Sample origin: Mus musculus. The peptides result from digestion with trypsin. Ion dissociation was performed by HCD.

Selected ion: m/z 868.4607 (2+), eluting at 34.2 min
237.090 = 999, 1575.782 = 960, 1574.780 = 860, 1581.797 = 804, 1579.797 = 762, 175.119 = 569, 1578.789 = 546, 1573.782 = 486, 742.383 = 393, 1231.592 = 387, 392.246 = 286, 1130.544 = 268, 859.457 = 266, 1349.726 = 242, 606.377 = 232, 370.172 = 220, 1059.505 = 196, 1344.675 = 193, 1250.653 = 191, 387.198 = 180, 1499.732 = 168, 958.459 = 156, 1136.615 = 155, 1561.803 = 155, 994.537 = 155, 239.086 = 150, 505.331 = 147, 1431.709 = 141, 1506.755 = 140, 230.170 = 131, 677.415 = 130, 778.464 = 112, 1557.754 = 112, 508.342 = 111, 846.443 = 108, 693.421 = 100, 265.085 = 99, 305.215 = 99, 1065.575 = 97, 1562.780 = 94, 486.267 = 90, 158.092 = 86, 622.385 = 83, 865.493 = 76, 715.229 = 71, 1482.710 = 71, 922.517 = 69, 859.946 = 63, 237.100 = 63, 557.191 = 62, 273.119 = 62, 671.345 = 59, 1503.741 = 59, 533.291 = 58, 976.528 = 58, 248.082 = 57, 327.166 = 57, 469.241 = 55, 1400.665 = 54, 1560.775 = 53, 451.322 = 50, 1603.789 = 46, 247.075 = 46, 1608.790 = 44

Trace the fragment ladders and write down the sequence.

For the precursor at m/z 868.4607 in charge state 2+, the neutral mass is 1734.907 Da.

y series (read from the C-terminus; start 19.018, water plus a proton):
y1 175.119: +156.101 = R
y3 387.198: +212.079 = tentatively D + P, order unknown
y4 486.267: +99.069 = V
y6 671.345: +185.078 = tentatively A + N, or G + Q, order unknown
y7 742.383: +71.038 = A
y9 958.459: +216.076 = tentatively D + T, or E + S, order unknown
y10 1059.505: +101.046 = T
y11 1130.544: +71.039 = A
y12 1231.592: +101.048 = T
y13 1344.675: +113.083 = L/I
Last y ion to whole peptide (MH+): 391.24 = S with the terminal +304.21

b ladder as read from the N-terminus, with a proton (1.007) as the base:
b1 392.246: +391.239 = S with the terminal +304.21
b2 505.331: +113.085 = L/I
b3 606.377: +101.046 = T
b4 677.415: +71.038 = A
b5 778.464: +101.049 = T
b6 865.493: +87.029 = S
b7 994.537: +129.044 = E
b8 1065.575: +71.038 = A
b9 1136.615: +71.040 = A
b10 1250.653: +114.038 = N
b11 1349.726: +99.073 = V
b13 1561.803: +212.077 = tentatively D + P, order unknown
What is left from the last b ion to MH+ less water: 156.10 = R

From these steps alone: [TMTpro]-SLTATSEAANV<gap 212.077>R. Leu and Ile weigh the same, so both are written L.

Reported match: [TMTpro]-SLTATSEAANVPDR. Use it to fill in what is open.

Gap 212.077 -> PD (212.080)
The peptide's calculated mass is 1734.907 Da.

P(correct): 99%
Peak assignments: 175.119 = y1 | 387.198 = y3 | 486.267 = y4 | 671.345 = y6 | 742.383 = y7 | 958.459 = y9 | 1059.505 = y10 | 1130.544 = y11 | 1231.592 = y12 | 1344.675 = y13 | 392.246 = b1 | 505.331 = b2 | 606.377 = b3 | 677.415 = b4 | 778.464 = b5 | 865.493 = b6 | 994.537 = b7 | 1065.575 = b8 | 1136.615 = b9 | 1250.653 = b10 | 1349.726 = b11 | 1561.803 = b13 | 158.092 = y1-NH3 | 273.119 = y2-NH3 | 370.172 = y3-NH3 | 469.241 = y4-NH3 | 976.528 = b7-H2O | 859.457 = prec-H2O^2+ | 859.946 = prec-NH3^2+ | 305.215 = cleaved tag